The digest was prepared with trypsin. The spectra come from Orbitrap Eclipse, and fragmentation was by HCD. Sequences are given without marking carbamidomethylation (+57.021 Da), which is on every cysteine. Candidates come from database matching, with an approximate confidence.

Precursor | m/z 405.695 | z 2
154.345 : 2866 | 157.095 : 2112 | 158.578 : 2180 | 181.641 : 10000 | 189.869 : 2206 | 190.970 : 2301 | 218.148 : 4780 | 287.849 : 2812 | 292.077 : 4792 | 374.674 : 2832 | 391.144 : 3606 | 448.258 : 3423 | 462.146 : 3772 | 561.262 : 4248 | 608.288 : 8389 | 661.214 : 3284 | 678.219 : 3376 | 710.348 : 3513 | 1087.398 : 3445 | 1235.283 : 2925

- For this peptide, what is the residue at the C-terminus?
  Lysine, written K.

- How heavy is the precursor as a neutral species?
  Mass (neutral) 809.375 Da, computed as (m/z − 1.00728) × 2.

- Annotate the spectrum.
  218.148: y2; 391.144: int(CMV); 448.258: y4; 608.288: y5

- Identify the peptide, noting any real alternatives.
  TTCMVAK
Assignment confidence: fairly high, 95%

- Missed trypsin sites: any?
  Zero missed sites.

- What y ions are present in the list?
  y2, y4 and y5.